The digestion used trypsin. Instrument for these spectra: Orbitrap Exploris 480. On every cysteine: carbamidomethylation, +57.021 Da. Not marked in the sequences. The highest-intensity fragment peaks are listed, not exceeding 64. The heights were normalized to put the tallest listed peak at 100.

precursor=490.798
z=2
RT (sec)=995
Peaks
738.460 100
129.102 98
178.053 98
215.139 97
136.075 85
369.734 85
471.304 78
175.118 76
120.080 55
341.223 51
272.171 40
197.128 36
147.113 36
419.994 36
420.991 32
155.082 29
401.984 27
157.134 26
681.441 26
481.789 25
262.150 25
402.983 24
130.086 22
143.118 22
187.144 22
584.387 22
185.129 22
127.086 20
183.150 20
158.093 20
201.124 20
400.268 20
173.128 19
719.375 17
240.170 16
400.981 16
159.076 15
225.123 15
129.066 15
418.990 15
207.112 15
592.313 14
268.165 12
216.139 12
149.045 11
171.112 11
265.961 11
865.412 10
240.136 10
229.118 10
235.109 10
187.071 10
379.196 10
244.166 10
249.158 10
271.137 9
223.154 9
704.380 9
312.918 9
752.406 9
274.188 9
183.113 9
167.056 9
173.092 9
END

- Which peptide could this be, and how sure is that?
  EIGPIAKPR (99%)

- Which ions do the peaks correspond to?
  y1-NH3 158.093, y1 175.118, a2 215.139, b2-H2O 225.123, int IGP 268.165, y2 272.171, y6++ 341.223, y7++ 369.734, b4-H2O 379.196, y3 400.268, y4 471.304, precursor-H2O++ 481.789, y5 584.387, y6 681.441, y7 738.460

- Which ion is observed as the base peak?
  It is y7 at m/z 738.460: the last 7 residues (GPIAKPR), charge 1+.

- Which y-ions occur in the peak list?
  y1, y2, y3, y4, y5, y6 and y7.

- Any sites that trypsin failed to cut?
  The peptide contains none.

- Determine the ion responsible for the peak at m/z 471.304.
  The annotation at m/z 471.304 is y4, which stands for the last 4 residues (AKPR), charge 1+.